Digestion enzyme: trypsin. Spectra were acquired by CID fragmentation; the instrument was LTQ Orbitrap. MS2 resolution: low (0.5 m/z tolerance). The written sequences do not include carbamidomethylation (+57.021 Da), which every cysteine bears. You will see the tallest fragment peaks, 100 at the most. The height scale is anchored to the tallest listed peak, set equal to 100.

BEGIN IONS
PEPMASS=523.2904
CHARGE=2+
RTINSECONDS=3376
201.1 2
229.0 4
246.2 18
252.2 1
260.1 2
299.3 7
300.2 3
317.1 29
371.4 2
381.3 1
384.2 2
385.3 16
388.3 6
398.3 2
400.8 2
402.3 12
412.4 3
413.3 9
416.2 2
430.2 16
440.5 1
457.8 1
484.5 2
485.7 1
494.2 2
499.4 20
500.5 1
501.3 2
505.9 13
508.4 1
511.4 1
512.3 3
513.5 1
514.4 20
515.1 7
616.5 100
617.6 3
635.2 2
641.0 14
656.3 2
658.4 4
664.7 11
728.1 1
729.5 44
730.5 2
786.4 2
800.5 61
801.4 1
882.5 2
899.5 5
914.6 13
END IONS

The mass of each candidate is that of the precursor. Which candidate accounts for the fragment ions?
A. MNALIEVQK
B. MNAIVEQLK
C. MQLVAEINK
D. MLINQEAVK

B, that is, MNAIVEQLK. Counting the matched b and y ions gives 11 for A, 14 for B, 6 for C and 9 for D.

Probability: 99%
Marked peaks: 616.5: y5, 800.5: y7, 729.5: y6, 317.1: b3, 499.4: y4-H2O, 514.4: p-H2O++, 246.2: b2, 430.2: b4, 914.6: y8, 402.3: a4, 413.3: b4-NH3, 299.3: b3-H2O, 388.3: y3, 899.5: b8, 229.0: b2-NH3, 658.4: b6, 512.3: b5-NH3, 617.6: y5 isotope, 730.5: y6 isotope, 500.5: y4-H2O isotope, 801.4: y7 isotope